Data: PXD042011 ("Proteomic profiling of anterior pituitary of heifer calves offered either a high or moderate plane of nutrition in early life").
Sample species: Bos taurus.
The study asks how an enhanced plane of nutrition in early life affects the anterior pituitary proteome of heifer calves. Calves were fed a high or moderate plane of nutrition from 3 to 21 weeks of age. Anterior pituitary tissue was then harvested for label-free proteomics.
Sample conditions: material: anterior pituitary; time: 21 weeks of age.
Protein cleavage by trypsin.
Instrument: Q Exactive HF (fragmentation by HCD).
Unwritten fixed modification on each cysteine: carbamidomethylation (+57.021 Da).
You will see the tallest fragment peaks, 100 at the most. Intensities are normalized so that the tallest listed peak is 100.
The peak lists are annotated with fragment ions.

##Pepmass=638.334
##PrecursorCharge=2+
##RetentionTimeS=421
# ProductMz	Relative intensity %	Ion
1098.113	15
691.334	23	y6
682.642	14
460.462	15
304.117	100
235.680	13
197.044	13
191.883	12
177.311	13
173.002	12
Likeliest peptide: TIQELLCSPSK (uncertain, 60%)